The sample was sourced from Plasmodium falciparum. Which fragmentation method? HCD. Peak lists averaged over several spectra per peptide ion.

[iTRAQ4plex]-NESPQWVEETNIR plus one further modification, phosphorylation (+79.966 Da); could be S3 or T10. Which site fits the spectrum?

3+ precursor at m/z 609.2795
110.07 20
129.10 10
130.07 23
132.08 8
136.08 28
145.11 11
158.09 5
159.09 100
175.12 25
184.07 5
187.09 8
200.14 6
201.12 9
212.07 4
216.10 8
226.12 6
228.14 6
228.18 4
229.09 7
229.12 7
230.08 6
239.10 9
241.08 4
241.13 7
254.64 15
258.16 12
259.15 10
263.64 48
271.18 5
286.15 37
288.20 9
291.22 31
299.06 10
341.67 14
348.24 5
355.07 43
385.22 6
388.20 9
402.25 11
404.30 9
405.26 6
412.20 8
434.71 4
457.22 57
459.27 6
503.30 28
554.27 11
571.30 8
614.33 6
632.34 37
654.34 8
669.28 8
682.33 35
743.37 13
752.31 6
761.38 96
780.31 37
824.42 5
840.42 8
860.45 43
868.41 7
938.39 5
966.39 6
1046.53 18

S3 accounts for y5 at 632.34, y6 at 761.38 and y7 at 860.45, which T10 cannot do. The modified site is S3, giving [iTRAQ4plex]-NES[Phospho]PQWVEETNIR.

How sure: almost certain
Labelled peaks: 145.11 tag ion | 158.09 y1-NH3 | 159.09 imm W | 175.12 y1 | 200.14 internal-NI-CO | 201.12 internal-VE-CO | 216.10 internal-TN | 226.12 internal-PQ | 228.14 internal-NI | 229.12 internal-VE | 258.16 internal-WV-CO | 259.15 b1 | 271.18 y2-NH3 | 286.15 internal-WV | 288.20 y2 | 385.22 y3-NH3 | 388.20 b2 | 402.25 y3 | 412.20 internal-PQW | 457.22 b3-H3PO4 | 503.30 y4 | 554.27 b4-H3PO4 | 614.33 y5-H2O | 632.34 y5 | 682.33 b5-H3PO4 | 743.37 y6-H2O | 752.31 a5 | 761.38 y6 | 780.31 b5 | 860.45 y7 | 868.41 b6-H3PO4 | 938.39 a6 | 966.39 b6 | 1046.53 y8